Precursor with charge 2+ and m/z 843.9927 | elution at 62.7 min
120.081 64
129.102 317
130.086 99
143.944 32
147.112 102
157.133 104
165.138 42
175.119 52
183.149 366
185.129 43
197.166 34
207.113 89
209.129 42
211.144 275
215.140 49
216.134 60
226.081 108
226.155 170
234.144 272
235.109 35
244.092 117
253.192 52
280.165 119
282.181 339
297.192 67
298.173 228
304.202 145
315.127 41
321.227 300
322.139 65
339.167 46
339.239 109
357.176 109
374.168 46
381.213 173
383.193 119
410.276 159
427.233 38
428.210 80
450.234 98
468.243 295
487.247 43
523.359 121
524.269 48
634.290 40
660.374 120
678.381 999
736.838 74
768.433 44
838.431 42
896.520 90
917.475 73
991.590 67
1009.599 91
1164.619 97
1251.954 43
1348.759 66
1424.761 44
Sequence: KPIAITGSQIPISFSK
Conf.: almost certain, 99%
Chemical formula: C78H131N19O22 | Theoretical neutral mass: 1685.9716 Da | Precursor mass error: -0.5 ppm | Backbone bonds with an ion: 10 of 15 | Organism: Priestia megaterium | Residues whose order the peaks leave open: K1-P2, T6-Q9, P11-I12
Identified fragments:
ion	m/z
y6	678.381
int(PI-CO)	183.149
int(PIA)	282.181
y1-H2O	129.102
b3-H2O	321.227
y4	468.243
int(PI)	211.144
y2	234.144
y3	381.213
b2	226.155
b4	410.276
b5	523.359
y6-H2O	660.374
b3	339.239
int(IA-CO)	157.133
y1	147.112
y1-NH3	130.086
y4-H2O	450.234
y11	1164.619
b10	1009.599
b9	896.520
int(SF-CO)	207.113
b10-H2O	991.590
y13	1348.759
int(SFS)	322.139
Imm-F	120.081
y2-H2O	216.134
int(IT)	215.140
int(TGSQ)	374.168
int(IA)	185.129
b2-NH3	209.129
int(SF)	235.109

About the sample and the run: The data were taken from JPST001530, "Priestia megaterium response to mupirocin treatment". Sampled organism(s): Priestia megaterium NBRC 15308 = ATCC 14581. Recorded for this sample: strain: NBRC 15308 (ATCC 14581). Digestion of the proteins employed trypsin. The instrument in this experiment was Q Exactive.